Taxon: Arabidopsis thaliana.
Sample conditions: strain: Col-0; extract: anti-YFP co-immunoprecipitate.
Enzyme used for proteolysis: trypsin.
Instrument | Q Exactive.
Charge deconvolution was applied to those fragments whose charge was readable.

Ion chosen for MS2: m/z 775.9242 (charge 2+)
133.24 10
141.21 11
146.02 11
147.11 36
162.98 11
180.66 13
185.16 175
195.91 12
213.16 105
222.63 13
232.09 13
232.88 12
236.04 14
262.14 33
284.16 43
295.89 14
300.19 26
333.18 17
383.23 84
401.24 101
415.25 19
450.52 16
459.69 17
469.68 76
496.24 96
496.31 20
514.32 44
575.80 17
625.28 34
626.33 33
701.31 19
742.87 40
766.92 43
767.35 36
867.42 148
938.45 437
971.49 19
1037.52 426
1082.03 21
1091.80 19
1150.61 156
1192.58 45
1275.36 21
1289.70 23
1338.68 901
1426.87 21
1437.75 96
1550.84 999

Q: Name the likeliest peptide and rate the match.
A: {"IVSTLVANKEYADK": "almost certain, 99%"}

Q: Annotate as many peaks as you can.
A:
y1: 147.11
a2: 185.16
b2: 213.16
y2: 262.14
b3: 300.19
y3: 333.18
b4-18: 383.23
b4: 401.24
y4: 496.24
b5-18: 496.31
b5: 514.32
y10^2+: 575.80
y5: 625.28
y11^2+: 626.33
precursor-18^2+: 766.92
y7: 867.42
y8: 938.45
y9: 1037.52
y10: 1150.61
b12: 1289.70
y12: 1338.68
y13: 1437.75
precursor: 1550.84

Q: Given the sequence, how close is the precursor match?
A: Theoretical m/z 775.9249; mass error -0.9 ppm.

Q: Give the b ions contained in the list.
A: b2, b3, b4, b5 and b12.

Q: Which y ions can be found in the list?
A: y1, y2, y3, y4, y5, y7, y8, y9, y10, y11, y12 and y13.